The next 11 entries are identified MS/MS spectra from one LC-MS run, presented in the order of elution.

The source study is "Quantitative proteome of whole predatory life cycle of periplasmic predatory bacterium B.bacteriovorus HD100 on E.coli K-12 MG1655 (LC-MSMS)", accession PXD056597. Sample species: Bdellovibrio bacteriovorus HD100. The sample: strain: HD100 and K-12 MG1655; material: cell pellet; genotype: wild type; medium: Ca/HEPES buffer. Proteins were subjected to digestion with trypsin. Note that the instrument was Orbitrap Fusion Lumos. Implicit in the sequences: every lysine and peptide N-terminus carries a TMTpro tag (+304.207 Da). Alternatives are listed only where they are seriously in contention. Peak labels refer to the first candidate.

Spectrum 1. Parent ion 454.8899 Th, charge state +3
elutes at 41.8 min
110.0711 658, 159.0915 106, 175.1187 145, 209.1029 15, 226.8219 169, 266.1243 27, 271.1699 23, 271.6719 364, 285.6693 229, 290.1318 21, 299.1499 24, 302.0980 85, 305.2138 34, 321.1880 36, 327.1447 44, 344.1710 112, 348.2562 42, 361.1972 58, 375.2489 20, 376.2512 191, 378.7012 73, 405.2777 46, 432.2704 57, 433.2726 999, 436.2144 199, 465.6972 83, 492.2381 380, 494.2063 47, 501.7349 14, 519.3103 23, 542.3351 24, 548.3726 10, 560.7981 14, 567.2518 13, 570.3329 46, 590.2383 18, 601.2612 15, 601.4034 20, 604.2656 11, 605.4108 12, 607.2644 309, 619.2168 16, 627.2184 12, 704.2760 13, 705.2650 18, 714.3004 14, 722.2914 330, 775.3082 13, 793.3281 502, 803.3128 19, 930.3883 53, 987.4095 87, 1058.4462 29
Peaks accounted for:
m/z 175.12: y1
m/z 361.20: y2
m/z 492.24: y3
m/z 607.26: y4
m/z 722.29: y5
m/z 793.33: y6
m/z 930.39: y7
m/z 465.70: y7²⁺
m/z 987.41: y8
m/z 494.21: y8²⁺
m/z 376.25: b1
m/z 433.27: b2
m/z 570.33: b3
m/z 285.67: b3²⁺
m/z 321.19: b4²⁺
m/z 378.70: b5²⁺
m/z 436.21: b6²⁺
m/z 501.73: b7²⁺
m/z 344.17: y2-NH3
m/z 590.24: y4-NH3
m/z 704.28: y5-H2O
m/z 705.27: y5-NH3
m/z 348.26: a1
m/z 405.28: a2
m/z 542.34: a3
m/z 209.10: int. HA
m/z 266.12: int. GHA
m/z 302.10: int. ADD
m/z 110.07: imm(H)
m/z 159.09: imm(W)
m/z 305.21: intact tag
First choice: AGHADDMWR, probability 0.99

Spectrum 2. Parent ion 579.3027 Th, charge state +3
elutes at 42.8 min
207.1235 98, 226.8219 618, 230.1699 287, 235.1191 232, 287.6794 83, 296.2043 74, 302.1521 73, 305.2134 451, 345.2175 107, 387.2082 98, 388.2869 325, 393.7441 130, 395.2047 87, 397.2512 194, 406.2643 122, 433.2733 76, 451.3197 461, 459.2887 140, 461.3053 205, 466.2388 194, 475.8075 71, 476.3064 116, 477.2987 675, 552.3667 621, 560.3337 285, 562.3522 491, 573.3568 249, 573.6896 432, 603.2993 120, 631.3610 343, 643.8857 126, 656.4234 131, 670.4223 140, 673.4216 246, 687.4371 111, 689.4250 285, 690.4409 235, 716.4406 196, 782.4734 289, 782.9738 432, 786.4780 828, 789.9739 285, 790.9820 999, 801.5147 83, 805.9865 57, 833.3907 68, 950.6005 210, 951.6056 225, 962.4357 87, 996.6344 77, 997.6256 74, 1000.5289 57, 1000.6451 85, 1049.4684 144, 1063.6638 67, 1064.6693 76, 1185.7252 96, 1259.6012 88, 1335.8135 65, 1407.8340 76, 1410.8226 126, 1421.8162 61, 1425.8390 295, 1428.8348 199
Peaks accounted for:
m/z 395.20: y3
m/z 466.24: y4
m/z 603.30: y5
m/z 302.15: y5²⁺
m/z 833.39: y7
m/z 962.44: y8
m/z 1049.47: y9
m/z 1259.60: y11
m/z 406.26: b1
m/z 477.30: b2
m/z 687.44: b4
m/z 459.29: b2-H2O
m/z 305.21: intact tag
First choice: TAPLSEETHAYGR, probability 0.90

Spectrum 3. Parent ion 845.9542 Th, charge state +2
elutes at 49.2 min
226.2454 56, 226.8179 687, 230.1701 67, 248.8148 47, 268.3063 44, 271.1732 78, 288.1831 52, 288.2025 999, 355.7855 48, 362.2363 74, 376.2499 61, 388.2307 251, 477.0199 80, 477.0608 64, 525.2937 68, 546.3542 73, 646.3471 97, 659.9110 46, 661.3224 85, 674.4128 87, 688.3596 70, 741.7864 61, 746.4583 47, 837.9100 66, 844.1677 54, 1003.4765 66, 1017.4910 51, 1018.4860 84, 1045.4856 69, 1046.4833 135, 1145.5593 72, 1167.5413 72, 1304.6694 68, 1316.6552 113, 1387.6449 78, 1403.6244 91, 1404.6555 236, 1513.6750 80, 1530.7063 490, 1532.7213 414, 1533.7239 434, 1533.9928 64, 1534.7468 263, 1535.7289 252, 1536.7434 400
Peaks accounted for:
m/z 388.23: y4
m/z 661.32: y7
m/z 1017.49: y11
m/z 1145.56: y12
m/z 376.25: b1
m/z 546.35: b3
m/z 674.41: b4
First choice: AGIQAVGEGTDVGGR, probability 0.90
Probable co-eluting peptide: GYYNGGEVGSDIR [z=2] - y2 288.20, b2 525.29, y6 646.35, b3 688.36, y10 1003.48, b7 1045.49

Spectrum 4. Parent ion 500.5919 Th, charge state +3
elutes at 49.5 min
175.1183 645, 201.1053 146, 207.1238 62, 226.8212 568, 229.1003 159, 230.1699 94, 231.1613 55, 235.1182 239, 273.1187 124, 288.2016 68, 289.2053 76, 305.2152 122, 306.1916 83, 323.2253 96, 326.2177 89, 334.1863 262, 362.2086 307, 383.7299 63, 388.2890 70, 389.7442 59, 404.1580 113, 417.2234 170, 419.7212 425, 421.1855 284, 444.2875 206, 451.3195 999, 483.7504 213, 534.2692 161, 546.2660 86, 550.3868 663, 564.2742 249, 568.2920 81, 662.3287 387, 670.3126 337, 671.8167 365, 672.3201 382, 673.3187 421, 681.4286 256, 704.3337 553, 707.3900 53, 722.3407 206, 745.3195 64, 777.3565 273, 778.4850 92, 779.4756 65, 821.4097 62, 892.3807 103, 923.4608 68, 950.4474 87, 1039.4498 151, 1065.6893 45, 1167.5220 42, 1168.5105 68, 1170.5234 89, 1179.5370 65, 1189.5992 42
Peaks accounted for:
m/z 175.12: y1
m/z 421.19: y3
m/z 534.27: y4
m/z 662.33: y5
m/z 777.36: y6
m/z 892.38: y7
m/z 1039.45: y8
m/z 231.16: b1²⁺
m/z 362.21: b3²⁺
m/z 419.72: b4²⁺
m/z 483.75: b5²⁺
m/z 273.12: y2-NH3
m/z 404.16: y3-NH3
m/z 821.41: b4-NH3
m/z 305.22: intact tag
First choice: RFDDQIMDR, probability 0.99

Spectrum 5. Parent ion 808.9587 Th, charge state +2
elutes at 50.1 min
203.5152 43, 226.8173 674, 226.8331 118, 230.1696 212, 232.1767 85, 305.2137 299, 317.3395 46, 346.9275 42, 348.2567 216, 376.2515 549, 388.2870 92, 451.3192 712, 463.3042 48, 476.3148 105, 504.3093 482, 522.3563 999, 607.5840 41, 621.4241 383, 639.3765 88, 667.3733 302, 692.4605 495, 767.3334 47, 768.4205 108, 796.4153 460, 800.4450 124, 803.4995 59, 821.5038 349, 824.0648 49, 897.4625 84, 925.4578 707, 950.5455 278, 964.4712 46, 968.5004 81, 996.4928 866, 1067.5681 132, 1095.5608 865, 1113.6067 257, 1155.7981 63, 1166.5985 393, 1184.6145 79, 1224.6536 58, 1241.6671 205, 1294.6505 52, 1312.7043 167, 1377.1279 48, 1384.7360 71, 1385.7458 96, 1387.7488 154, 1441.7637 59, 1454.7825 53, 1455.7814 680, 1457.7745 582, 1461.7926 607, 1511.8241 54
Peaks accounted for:
m/z 451.32: y1
m/z 522.36: y2
m/z 621.42: y3
m/z 692.46: y4
m/z 821.50: y5
m/z 950.55: y6
m/z 1113.61: y7
m/z 1241.67: y8
m/z 376.25: b1
m/z 504.31: b2
m/z 667.37: b3
m/z 796.42: b4
m/z 925.46: b5
m/z 996.49: b6
m/z 1095.56: b7
m/z 1166.60: b8
m/z 803.50: y5-H2O
m/z 348.26: a1
m/z 476.31: a2
m/z 639.38: a3
m/z 768.42: a4
m/z 897.46: a5
m/z 968.50: a6
m/z 1067.57: a7
m/z 800.45: parent-NH3²⁺
m/z 305.21: intact tag
First choice: AQYEEAVAK, probability 0.99

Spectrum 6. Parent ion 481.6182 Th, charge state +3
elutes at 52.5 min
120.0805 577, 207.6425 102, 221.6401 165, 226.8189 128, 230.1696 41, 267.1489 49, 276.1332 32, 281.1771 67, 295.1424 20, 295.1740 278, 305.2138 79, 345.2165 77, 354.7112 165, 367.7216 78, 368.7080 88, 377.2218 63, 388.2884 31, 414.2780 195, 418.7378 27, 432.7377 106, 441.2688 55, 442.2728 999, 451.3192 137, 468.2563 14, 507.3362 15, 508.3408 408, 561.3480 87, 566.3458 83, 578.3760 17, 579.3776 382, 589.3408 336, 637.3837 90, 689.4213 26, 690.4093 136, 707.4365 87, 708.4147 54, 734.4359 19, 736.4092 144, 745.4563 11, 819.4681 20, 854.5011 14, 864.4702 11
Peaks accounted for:
m/z 451.32: y1
m/z 508.34: y2
m/z 579.38: y3
m/z 707.44: y4
m/z 854.50: y5
m/z 442.27: b1
m/z 221.64: b1²⁺
m/z 589.34: b2
m/z 295.17: b2²⁺
m/z 736.41: b3
m/z 368.71: b3²⁺
m/z 864.47: b4
m/z 432.74: b4²⁺
m/z 468.26: b5²⁺
m/z 689.42: y4-H2O
m/z 690.41: y4-NH3
m/z 414.28: a1
m/z 561.35: a2
m/z 708.41: a3
m/z 267.15: int. FF-CO
m/z 276.13: int. FQ
m/z 295.14: int. FF
m/z 120.08: imm(F)
m/z 305.21: intact tag
First choice: HFFQAGK, probability 0.99

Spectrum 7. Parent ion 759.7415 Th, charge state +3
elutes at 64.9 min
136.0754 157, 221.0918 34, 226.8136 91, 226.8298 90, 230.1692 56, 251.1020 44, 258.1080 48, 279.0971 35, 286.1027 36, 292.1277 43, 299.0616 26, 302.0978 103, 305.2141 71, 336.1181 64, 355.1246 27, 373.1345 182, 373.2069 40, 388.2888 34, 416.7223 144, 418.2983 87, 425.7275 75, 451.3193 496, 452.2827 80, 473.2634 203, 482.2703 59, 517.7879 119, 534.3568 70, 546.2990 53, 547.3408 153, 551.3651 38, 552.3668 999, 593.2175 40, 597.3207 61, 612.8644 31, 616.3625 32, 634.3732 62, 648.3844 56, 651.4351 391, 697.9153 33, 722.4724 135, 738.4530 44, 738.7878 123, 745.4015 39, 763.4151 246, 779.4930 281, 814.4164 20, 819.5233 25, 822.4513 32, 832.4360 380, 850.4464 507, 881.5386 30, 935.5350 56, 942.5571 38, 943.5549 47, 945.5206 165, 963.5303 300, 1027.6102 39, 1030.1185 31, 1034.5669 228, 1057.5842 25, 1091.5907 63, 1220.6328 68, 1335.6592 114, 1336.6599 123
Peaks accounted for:
m/z 451.32: y1
m/z 552.37: y2
m/z 651.44: y3
m/z 722.47: y4
m/z 779.49: y5
m/z 942.56: y6
m/z 1057.58: y7
m/z 418.30: b1
m/z 547.34: b2
m/z 634.37: b3
m/z 763.42: b4
m/z 850.45: b5
m/z 963.53: b6
m/z 1034.57: b7
m/z 1091.59: b8
m/z 1220.63: b9
m/z 1335.66: b10
m/z 534.36: y2-H2O
m/z 616.36: b3-H2O
m/z 745.40: b4-H2O
m/z 832.44: b5-H2O
m/z 945.52: b6-H2O
m/z 822.45: a5
m/z 935.54: a6
m/z 221.09: int. YG
m/z 251.10: int. DY-CO
m/z 258.11: int. AGE
m/z 279.10: int. DY
m/z 292.13: int. YGA
m/z 302.10: int. GED
m/z 336.12: int. DYG
m/z 373.13: int. AGED
m/z 136.08: imm(Y)
m/z 305.21: intact tag
m/z 1336.66: b10 isotope
First choice: LESESIAGEDYGAVTK, probability 0.99

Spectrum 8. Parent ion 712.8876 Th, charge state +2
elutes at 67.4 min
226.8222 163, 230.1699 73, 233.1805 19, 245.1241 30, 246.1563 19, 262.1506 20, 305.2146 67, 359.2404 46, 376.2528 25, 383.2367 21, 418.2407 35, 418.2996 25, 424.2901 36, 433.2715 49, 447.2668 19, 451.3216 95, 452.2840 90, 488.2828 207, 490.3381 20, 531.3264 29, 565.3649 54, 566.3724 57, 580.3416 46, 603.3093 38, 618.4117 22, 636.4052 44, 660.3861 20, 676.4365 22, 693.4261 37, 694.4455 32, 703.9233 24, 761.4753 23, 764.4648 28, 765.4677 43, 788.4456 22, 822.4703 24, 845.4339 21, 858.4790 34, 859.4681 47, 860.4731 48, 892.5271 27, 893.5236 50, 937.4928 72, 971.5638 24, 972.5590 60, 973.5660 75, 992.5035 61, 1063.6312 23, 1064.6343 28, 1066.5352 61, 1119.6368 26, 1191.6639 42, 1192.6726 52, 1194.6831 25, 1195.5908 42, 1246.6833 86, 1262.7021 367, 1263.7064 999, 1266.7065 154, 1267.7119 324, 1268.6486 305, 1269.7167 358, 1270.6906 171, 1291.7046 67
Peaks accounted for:
m/z 246.16: y2
m/z 359.24: y3
m/z 488.28: y4
m/z 603.31: y5
m/z 845.43: y7
m/z 992.50: y8
m/z 433.27: b1
m/z 580.34: b2
m/z 693.43: b3
m/z 822.47: b4
m/z 937.49: b5
m/z 1066.54: b6
m/z 305.21: intact tag
First choice: QFLEDELAR, probability 0.90

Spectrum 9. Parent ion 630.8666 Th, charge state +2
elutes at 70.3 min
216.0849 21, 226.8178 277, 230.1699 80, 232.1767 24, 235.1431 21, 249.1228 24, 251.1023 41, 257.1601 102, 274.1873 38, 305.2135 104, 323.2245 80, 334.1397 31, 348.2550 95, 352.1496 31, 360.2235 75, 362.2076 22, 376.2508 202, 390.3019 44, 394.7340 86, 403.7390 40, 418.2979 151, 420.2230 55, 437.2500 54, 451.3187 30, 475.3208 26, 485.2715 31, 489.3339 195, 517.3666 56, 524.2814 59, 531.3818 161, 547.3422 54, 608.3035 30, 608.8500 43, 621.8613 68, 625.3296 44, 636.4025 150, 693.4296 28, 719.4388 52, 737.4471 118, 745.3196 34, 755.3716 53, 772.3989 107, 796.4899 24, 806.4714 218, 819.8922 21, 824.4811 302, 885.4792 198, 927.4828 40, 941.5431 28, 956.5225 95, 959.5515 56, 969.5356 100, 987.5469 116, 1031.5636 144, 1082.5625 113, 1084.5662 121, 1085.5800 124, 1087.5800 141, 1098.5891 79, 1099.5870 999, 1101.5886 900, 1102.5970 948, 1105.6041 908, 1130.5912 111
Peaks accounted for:
m/z 274.19: y2
m/z 437.25: y3
m/z 524.28: y4
m/z 625.33: y5
m/z 772.40: y6
m/z 885.48: y7
m/z 376.25: b1
m/z 489.33: b2
m/z 636.40: b3
m/z 737.45: b4
m/z 824.48: b5
m/z 987.55: b6
m/z 257.16: y2-NH3
m/z 420.22: y3-NH3
m/z 608.30: y5-NH3
m/z 755.37: y6-NH3
m/z 719.44: b4-H2O
m/z 806.47: b5-H2O
m/z 969.54: b6-H2O
m/z 348.26: a1
m/z 796.49: a5
m/z 959.55: a6
m/z 621.86: parent-H2O²⁺
m/z 334.14: int. TSY-H2O
m/z 352.15: int. TSY
m/z 362.21: int. LFT
m/z 305.21: intact tag
First choice: ALFTSYVR, probability 0.99

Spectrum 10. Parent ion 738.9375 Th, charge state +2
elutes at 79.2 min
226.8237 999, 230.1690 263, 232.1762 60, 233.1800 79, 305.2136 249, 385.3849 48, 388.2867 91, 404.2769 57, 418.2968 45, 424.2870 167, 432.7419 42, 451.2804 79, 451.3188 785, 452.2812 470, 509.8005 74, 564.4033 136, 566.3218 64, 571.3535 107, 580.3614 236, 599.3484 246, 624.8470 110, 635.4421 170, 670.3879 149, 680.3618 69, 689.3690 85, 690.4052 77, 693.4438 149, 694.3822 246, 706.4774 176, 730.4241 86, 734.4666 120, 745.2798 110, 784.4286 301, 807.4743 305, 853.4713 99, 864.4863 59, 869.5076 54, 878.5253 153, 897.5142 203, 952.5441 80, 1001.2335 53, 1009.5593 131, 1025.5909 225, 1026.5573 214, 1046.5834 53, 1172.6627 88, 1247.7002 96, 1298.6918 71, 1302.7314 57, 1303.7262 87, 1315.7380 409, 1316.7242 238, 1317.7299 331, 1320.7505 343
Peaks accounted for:
m/z 451.32: y1
m/z 580.36: y2
m/z 693.44: y3
m/z 878.53: y5
m/z 1025.59: y6
m/z 452.28: b1
m/z 599.35: b2
m/z 670.39: b3
m/z 784.43: b4
m/z 897.51: b5
m/z 1026.56: b6
m/z 424.29: a1
m/z 571.35: a2
m/z 730.42: parent-NH3²⁺
m/z 305.21: intact tag
First choice: FFANLEK, probability 0.99
Probable co-eluting peptide: ITGGGYVGIGTSLPSVK [z=3] - b5 690.41, y4 734.47, b6 853.47, b7 952.54, b8 1009.56

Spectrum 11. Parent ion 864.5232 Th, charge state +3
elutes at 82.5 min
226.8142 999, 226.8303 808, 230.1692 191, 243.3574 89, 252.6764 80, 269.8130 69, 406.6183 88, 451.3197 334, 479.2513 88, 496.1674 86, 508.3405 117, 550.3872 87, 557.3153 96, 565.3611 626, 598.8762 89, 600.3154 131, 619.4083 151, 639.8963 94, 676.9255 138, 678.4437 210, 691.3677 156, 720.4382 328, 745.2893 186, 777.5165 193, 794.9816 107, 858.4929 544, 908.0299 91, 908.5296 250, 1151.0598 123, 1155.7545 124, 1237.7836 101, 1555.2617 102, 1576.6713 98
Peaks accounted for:
m/z 451.32: y1
m/z 508.34: y2
m/z 565.36: y3
m/z 678.44: y4
m/z 777.52: y5
m/z 598.88: b6²⁺
m/z 676.93: b8²⁺
m/z 720.44: b9²⁺
m/z 858.49: b11²⁺
m/z 908.03: b12²⁺
m/z 639.90: b7-NH3²⁺
First choice: KTGTLSVGSFEVVIGGK, probability 0.99